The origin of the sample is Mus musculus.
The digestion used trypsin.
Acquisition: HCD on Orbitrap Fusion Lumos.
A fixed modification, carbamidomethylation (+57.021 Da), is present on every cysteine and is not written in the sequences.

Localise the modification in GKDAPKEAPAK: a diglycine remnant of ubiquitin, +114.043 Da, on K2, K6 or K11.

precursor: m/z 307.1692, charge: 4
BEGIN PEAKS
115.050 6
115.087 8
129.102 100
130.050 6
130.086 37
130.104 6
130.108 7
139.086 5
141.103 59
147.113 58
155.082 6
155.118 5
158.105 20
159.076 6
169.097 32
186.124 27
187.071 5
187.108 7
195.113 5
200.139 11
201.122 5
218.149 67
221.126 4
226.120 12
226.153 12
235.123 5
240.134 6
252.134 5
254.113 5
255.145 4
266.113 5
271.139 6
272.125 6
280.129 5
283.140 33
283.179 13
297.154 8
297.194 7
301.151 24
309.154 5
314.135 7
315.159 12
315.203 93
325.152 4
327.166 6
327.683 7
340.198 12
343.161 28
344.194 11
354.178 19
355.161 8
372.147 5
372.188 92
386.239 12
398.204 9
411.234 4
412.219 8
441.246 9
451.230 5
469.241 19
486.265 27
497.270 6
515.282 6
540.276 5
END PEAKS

On the basis of b2 at 186.124, b3 at 301.151 and b4 at 372.188, the site that fits is K6, not K2. When tested against y1 at 147.113, y2 at 218.149 and y3 at 315.203, the placement at K6 holds and the placement at K11 does not. It is on K6, making the peptide GKDAPK(gg)EAPAK.

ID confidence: 99%
What each peak is:
| m/z | ion |
|---|---|
| 129.102 | y1-H2O |
| 315.203 | y3 |
| 372.188 | b4 |
| 218.149 | y2 |
| 147.113 | y1 |
| 130.086 | y1-NH3 |
| 283.140 | b3-H2O |
| 169.097 | b2-NH3 |
| 186.124 | b2 |
| 301.151 | b3 |
| 158.105 | y3(2+) |
| 469.241 | b5 |
| 354.178 | b4-H2O |
| 340.198 | int PK(gg) |
| 386.239 | y4 |
| 226.120 | b5-H2O(2+) |
| 200.139 | y2-H2O |
| 344.194 | a4 |
| 441.246 | a5 |
| 412.219 | int KDAP |
| 355.161 | b4-NH3 |
| 297.194 | y3-H2O |
| 159.076 | int DA-CO |
| 497.270 | y5-H2O |
| 515.282 | y5 |
| 240.134 | int APA |
| 130.104 | y1-H2O isotope |
| 540.276 | b10(2+) |
| 201.122 | y2-NH3 |
| 451.230 | b5-H2O |
| 187.071 | int DA |
| 235.123 | b5(2+) |
| 411.234 | int APK(gg) |